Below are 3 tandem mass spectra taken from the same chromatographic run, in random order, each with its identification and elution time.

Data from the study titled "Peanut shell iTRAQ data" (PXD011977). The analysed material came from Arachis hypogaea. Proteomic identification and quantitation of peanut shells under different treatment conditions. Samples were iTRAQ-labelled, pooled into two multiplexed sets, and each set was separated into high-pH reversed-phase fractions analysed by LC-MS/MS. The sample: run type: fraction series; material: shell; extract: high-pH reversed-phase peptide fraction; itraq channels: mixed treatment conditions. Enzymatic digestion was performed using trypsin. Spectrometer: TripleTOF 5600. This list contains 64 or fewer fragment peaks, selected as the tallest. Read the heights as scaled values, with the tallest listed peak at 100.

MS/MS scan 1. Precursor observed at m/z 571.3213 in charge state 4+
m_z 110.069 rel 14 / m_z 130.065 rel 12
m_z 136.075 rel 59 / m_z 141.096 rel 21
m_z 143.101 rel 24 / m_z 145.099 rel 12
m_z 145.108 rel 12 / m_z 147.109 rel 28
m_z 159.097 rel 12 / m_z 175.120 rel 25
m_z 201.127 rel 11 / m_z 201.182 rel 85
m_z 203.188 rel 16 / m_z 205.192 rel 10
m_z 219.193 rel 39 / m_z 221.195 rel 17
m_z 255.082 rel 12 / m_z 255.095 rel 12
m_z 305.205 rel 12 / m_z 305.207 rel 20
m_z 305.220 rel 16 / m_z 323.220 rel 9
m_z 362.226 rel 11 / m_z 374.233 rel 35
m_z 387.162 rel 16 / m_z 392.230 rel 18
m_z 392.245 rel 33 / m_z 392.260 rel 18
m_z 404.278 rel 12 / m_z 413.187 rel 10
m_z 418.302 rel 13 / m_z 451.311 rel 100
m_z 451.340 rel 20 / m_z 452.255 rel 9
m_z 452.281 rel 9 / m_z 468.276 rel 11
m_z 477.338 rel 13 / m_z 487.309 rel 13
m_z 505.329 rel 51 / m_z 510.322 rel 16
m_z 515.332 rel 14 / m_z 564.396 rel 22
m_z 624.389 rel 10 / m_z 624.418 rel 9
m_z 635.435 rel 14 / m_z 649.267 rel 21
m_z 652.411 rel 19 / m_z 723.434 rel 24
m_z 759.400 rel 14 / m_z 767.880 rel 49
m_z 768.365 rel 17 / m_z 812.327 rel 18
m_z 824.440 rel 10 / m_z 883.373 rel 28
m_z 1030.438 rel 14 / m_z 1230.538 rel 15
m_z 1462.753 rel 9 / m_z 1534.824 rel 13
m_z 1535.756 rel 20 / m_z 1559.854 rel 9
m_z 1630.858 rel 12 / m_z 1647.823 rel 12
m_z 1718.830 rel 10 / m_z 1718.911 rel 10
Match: [iTRAQ8plex]-SLFAYFDRDDIALK[iTRAQ8plex]
Estimated confidence: 99%
Fragment annotation: imm. Y = 136.075, DRD internal = 387.162, b1 = 392.245, y1 = 451.311, a2 = 477.338, b2-H2O = 487.309, b2 = 505.329, y2 = 564.396, y3 = 635.435, b4 = 723.434, b10 2+ = 767.880, y10 = 1559.854, y11 = 1630.858, b11 = 1647.823
Eluted at 42.2 min

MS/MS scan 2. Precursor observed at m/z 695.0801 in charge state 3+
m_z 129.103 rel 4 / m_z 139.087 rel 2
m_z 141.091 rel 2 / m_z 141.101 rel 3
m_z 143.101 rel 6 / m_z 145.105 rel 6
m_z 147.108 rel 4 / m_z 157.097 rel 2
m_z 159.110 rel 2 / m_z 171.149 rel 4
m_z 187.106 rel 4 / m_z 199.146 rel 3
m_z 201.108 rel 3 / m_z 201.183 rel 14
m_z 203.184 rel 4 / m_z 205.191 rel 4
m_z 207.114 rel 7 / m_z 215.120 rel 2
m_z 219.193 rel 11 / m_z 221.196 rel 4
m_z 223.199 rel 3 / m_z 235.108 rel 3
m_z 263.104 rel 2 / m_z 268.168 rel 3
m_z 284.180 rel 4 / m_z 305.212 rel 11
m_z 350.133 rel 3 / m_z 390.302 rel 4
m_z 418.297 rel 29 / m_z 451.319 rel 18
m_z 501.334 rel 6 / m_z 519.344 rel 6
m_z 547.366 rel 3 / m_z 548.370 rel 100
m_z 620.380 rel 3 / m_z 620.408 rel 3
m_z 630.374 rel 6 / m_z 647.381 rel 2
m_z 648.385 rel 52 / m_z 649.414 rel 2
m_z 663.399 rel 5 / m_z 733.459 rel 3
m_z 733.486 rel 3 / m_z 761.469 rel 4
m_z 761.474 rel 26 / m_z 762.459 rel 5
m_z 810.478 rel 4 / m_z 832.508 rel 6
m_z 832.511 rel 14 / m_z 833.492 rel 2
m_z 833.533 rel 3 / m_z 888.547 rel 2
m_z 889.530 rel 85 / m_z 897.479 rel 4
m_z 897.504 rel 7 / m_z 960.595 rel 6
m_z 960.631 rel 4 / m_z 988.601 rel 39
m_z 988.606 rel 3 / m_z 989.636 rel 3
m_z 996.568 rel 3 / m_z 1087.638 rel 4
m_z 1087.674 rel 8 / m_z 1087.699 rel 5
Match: [iTRAQ8plex]-ITEIAGVVVSFDPK[iTRAQ8plex]
Estimated confidence: 99%
Fragment annotation: GV-CO internal = 129.103, GV internal = 157.097, VV-CO internal = 171.149, VS internal = 187.106, VV internal = 199.146, SF-CO internal = 207.114, SF internal = 235.108, FD internal = 263.104, tag ion = 305.212, SFD internal = 350.133, a1 = 390.302, b1 = 418.297, y1 = 451.319, b2-H2O = 501.334, b2 = 519.344, y2 = 548.370, b3-H2O = 630.374, b3 = 648.385, y3 = 663.399, b4 = 761.469, b5 = 832.508, b6 = 889.530, y5 = 897.504, b7 = 988.601, y6 = 996.568, b8 = 1087.674
Eluted at 53.7 min

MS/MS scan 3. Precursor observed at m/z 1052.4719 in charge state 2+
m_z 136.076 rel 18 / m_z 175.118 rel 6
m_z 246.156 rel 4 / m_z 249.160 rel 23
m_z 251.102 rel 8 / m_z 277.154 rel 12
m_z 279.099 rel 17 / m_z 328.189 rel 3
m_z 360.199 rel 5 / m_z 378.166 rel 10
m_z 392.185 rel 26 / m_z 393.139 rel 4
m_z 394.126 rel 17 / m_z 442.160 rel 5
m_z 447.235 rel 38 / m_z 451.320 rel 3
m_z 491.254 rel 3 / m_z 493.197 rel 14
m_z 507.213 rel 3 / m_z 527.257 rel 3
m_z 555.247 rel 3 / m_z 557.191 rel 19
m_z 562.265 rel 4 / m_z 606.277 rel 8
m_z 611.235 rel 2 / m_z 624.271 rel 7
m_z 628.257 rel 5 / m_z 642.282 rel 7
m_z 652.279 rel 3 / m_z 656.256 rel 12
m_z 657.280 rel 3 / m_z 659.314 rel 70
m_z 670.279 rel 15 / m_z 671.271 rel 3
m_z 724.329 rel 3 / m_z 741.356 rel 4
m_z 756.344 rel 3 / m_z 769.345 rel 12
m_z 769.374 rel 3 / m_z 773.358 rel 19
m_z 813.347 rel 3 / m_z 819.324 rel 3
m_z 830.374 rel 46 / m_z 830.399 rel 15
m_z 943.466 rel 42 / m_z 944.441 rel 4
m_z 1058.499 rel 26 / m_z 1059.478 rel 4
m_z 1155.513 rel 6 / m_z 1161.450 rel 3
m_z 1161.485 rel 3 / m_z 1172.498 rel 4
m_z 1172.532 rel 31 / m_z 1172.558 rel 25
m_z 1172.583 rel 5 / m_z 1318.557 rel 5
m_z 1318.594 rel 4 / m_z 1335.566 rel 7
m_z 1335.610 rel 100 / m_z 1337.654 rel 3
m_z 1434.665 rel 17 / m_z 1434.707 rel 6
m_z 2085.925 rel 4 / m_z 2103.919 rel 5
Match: IYDYDVYNDLGNPDSNAR
Estimated confidence: 99%
Fragment annotation: imm. Y = 136.076, y1 = 175.118, y2 = 246.156, a2 = 249.160, YD-CO internal = 251.102, b2 = 277.154, YD internal = 279.099, y3 = 360.199, YDV internal = 378.166, b3 = 392.185, DYD internal = 394.126, YDY internal = 442.160, y4 = 447.235, DYDV internal = 493.197, a4 = 527.257, b4 = 555.247, YDYD internal = 557.191, y5 = 562.265, y6-NH3 = 642.282, y6 = 659.314, b5 = 670.279, y7-NH3 = 756.344, b6 = 769.345, y7 = 773.358, y8-NH3 = 813.347, y8 = 830.374, y9 = 943.466, y10 = 1058.499, y11-NH3 = 1155.513, b9 = 1161.485, y11 = 1172.532, y12-NH3 = 1318.557, y12 = 1335.610, y13 = 1434.665
Eluted at 25.3 min